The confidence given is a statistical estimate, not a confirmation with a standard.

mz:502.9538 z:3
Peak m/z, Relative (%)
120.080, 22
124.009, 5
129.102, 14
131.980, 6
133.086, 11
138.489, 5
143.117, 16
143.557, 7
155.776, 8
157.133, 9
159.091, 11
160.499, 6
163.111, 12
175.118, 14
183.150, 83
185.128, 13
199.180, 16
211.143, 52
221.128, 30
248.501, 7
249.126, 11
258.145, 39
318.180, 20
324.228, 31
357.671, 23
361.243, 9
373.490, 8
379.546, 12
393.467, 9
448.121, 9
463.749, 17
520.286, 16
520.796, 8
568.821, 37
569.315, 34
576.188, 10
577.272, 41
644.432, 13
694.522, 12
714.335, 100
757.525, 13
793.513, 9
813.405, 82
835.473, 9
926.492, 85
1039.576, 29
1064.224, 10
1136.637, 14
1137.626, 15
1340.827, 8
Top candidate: SGILPILVHC(+57.02)LER (0.99)
Modified residues: carbamidomethylation on C10
Theoretical neutral mass: 1505.8388 Da
Share of listed intensity explained: 62%
Backbone bonds with an ion: 8 of 12
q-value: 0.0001
Protein match: Importin subunit alpha-3 (KPNA4, O00629)
Residues: 113-125
Protein's organism: Homo sapiens
Neutral mass: 1505.840 Da
Assigned peaks: 714.335 y5; 926.492 y7; 183.150 internal LP-CO; 813.405 y6; 211.143 internal LP; 577.272 y4; 258.145 b3; 568.821 y9²⁺; 324.228 internal ILP; 1039.576 y8; 357.671 y5²⁺; 463.749 y7²⁺; 520.286 y8²⁺; 175.118 y1; 1136.637 y9; 793.513 b8

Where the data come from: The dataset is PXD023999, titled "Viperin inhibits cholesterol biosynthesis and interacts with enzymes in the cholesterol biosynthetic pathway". This one is from Homo sapiens. Experimental condition: strain: HEK293T; material: cells; genotype: 3x-FLAG empty vector; treatment: anti-FLAG pull-down; extract: anti-FLAG immunoprecipitation. Proteins were subjected to digestion with trypsin. The fragmentation method was HCD, and the measurements were made on Orbitrap Fusion.